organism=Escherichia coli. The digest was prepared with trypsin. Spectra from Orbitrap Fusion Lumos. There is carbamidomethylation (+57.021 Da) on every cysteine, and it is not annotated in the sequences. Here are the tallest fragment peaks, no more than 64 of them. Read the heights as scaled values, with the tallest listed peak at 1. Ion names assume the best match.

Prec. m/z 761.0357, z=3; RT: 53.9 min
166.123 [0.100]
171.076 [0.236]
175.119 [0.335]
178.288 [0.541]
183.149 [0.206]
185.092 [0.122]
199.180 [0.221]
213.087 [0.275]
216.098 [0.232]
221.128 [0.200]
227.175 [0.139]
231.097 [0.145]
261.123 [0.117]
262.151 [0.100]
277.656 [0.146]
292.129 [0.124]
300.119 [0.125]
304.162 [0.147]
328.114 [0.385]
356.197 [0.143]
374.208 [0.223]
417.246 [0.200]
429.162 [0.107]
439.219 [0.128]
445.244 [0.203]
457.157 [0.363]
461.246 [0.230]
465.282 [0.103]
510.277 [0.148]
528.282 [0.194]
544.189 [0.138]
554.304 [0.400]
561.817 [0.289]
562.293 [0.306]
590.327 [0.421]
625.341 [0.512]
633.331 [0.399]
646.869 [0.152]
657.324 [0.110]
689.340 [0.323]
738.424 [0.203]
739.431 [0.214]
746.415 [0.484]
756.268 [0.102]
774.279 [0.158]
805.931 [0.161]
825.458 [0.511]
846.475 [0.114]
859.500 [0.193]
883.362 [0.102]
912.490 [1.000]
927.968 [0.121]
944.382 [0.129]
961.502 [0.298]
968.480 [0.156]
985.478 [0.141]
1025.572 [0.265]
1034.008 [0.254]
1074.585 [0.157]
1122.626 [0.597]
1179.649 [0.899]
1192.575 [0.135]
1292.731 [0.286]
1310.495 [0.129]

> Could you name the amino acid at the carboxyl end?
R, arginine.

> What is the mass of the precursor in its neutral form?
The calculation (m/z − 1.00728) × 3 returns 2280.085 Da.

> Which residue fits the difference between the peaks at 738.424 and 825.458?
The spacing comes out at 87.034. That corresponds to serine (S), residue mass 87.032.

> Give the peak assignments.
175.12 y1, 185.09 int. PD-CO, 213.09 int. PD, 216.10 b3, 231.10 int. TE, 277.66 y4++, 304.16 y2, 328.11 int. PDD, 417.25 y3, 457.16 int. PDDE, 544.19 int. PDDES, 554.30 y4, 561.82 y10++, 590.33 y11++, 625.34 y5, 646.87 y12++, 689.34 y19+++, 738.42 y6, 825.46 y7, 912.49 y8, 1025.57 y9, 1122.63 y10, 1179.65 y11, 1292.73 y12

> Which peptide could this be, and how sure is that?
SGAPDDESTELGPLSSLAHLER (99%)